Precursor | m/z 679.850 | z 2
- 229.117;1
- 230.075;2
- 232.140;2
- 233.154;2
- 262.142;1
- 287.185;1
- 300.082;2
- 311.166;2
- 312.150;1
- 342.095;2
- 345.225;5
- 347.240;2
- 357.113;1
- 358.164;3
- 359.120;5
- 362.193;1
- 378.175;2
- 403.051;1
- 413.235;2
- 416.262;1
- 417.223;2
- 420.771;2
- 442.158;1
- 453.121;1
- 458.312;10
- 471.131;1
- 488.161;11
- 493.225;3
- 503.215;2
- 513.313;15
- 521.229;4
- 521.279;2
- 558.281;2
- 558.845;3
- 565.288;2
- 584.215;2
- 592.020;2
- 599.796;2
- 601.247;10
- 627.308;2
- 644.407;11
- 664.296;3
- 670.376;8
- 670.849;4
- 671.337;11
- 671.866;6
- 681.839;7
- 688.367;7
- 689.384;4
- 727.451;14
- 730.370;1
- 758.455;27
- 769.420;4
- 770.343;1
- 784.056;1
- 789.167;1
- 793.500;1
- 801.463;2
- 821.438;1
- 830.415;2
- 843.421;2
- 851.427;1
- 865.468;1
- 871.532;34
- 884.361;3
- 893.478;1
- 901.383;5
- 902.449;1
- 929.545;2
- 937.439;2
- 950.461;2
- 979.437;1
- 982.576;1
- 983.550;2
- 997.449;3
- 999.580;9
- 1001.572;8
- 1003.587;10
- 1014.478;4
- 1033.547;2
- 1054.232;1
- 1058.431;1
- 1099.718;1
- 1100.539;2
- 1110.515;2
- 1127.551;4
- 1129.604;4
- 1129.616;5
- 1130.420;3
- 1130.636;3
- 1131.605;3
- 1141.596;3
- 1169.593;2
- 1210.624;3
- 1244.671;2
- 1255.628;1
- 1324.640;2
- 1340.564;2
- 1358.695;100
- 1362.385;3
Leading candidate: NDEELNK[Carboxymethyl]LLGR (moderate)
Fragment assignments: y2 at 232.14; y3 at 345.23; y4 at 458.31; y5 at 644.41; y6 at 758.46; y7 at 871.53; y9 at 1129.62; y10 at 1244.67; b2 at 230.08; b3 at 359.12; b4 at 488.16; b5 at 601.25; b7 at 901.38; b8 at 1014.48; b9 at 1127.55; y8-H2O at 982.58; y8-NH3 at 983.55; b3-NH3 at 342.10; b4-NH3 at 471.13; b5-NH3 at 584.22; b7-NH3 at 884.36; b8-NH3 at 997.45; b9-NH3 at 1110.52; precursor-H2O++ at 670.85; precursor-NH3++ at 671.34; precursor at 1358.70

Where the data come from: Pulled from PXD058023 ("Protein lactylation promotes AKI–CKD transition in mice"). Sample organism: Mus musculus. The study asks whether protein lactylation drives the transition from acute kidney injury to chronic kidney disease in mice. Severe and moderate ischemic AKI models (35 or 25 min bilateral renal ischemia) were compared, and the lactylome of kidney tissue was profiled over time after injury. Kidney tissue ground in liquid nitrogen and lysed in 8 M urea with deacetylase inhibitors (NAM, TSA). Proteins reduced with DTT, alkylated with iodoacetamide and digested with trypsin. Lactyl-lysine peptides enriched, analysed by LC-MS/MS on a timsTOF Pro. Sample details: material: kidney. Cleaved with trypsin. Source instrument: timsTOF Pro. Fragment m/z values are singly charged equivalents where a charge could be assigned, and as recorded otherwise.